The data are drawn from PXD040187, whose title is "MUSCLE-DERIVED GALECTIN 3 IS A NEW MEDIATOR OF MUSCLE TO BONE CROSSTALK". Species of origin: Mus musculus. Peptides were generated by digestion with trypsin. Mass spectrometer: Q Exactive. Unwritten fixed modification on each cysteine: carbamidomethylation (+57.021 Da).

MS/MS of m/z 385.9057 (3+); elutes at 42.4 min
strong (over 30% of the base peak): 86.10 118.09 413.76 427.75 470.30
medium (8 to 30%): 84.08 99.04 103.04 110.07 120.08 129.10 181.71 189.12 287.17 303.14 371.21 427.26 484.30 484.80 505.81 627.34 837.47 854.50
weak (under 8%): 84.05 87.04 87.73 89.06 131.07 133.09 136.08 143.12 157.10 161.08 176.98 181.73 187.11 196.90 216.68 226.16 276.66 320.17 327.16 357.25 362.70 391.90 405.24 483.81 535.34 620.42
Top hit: YRPRAPIIAV, 99%
Elemental formula: C54H90N16O12; Theoretical neutral mass: 1154.6924 Da; Backbone bonds with an ion: 6 of 9; Source protein: Pyruvate kinase PKM (Pkm, P52480); Location: 444-453; Taxon: Mus musculus; Neutral mass: 1154.695 Da; Cleavage: one end was not made by the enzyme; Stretches of unproven order: Y1-R2, P3-R4, A5-P6
Marked peaks:
m/z 118.09: y1
m/z 189.12: y2
m/z 320.17: b2
m/z 287.17: b4^2
m/z 371.21: b6^2
m/z 854.50: b7
m/z 427.75: b7^2
m/z 484.30: b8^2
m/z 303.14: b2-NH3
m/z 627.34: b5-NH3
m/z 362.70: b6-NH3^2
m/z 837.47: b7-NH3
m/z 86.10: imm(L/I)
m/z 136.08: imm(Y)
m/z 484.80: b8^2 13C